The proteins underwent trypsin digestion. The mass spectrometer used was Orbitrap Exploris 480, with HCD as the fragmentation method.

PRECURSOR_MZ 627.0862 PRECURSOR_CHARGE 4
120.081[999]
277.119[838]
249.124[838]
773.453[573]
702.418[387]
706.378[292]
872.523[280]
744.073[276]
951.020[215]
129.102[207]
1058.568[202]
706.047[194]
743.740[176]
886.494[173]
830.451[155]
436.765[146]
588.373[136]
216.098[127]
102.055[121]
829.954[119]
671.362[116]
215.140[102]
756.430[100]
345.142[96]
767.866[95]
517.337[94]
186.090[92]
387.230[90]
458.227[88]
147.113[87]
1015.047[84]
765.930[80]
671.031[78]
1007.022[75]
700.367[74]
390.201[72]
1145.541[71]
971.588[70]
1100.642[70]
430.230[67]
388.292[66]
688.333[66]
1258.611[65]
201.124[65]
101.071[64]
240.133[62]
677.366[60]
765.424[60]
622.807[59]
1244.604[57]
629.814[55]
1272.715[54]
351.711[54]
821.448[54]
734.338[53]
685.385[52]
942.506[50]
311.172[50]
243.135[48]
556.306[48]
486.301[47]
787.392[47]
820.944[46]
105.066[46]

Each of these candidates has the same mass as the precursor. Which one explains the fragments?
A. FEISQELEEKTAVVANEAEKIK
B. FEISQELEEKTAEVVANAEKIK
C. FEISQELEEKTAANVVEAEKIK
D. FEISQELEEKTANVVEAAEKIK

Option B.

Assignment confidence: firm
Fragment matches: 147.113: y1 | 388.292: y3 | 517.337: y4 | 588.373: y5 | 702.418: y6 | 351.711: y6++ | 773.453: y7 | 387.230: y7++ | 872.523: y8 | 436.765: y8++ | 971.588: y9 | 486.301: y9++ | 1100.642: y10 | 1272.715: y12 | 765.424: y14++ | 829.954: y15++ | 886.494: y16++ | 951.020: y17++ | 1015.047: y18++ | 1058.568: y19++ | 706.047: y19+++ | 743.740: y20+++ | 277.119: b2 | 390.201: b3 | 734.338: b6 | 767.866: b13++ | 129.102: y1-H2O | 685.385: y6-NH3 | 756.430: y7-NH3 | 820.944: y15-H2O++ | 821.448: y15-NH3++ | 942.506: y17-NH3++ | 249.124: a2 | 201.124: internal-IS | 215.140: internal-EI-CO | 216.098: internal-SQ | 243.135: internal-EI | 345.142: internal-SQE | 430.230: internal-EKTA | 458.227: internal-EISQ | 101.071: imm Q | 102.055: imm E | 120.081: imm F | 706.378: y19+++ 13C | 744.073: y20+++ 13C | 765.930: y14++ 13C | 830.451: y15++ 13C